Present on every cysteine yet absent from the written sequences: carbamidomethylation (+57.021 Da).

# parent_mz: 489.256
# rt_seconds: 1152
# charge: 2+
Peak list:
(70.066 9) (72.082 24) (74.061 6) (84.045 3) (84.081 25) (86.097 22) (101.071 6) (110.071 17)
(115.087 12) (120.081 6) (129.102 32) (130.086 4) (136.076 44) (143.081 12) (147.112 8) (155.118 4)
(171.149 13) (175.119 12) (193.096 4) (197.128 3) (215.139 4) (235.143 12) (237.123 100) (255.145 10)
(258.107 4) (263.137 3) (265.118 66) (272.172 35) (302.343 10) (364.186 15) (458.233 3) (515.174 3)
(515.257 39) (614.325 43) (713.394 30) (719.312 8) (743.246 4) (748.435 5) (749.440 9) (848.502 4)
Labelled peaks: 70.066 = immonium P, 72.082 = immonium V, 74.061 = a1, 84.045 = immonium E-H2O, 136.076 = immonium Y, 175.119 = y1, 235.143 = internal YV-CO, 237.123 = a2, 255.145 = y2-NH3, 263.137 = internal YV, 265.118 = b2, 272.172 = y2, 364.186 = b3, 458.233 = y4, 515.257 = y5, 614.325 = y6, 713.394 = y7
ID: TYVVGGEPR (prob. 0.99)
Mods: none; Calculated monoisotopic mass: 976.4978 Da; Backbone bonds with an ion: 6 of 8; Measured neutral mass: 976.497 Da; Order not fixed by the main ion series: T1-Y2, G6-E7

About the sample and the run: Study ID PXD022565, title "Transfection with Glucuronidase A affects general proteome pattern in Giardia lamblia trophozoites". The biological source of the sample is Giardia duodenalis assemblage B. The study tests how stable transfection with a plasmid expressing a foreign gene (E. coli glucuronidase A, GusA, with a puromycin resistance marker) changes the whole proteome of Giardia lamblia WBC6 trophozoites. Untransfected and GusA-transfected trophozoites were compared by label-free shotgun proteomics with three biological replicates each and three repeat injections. Proteolytic enzyme: trypsin. The peptide ions were fragmented by HCD; the mass spectrometer was Q Exactive HF.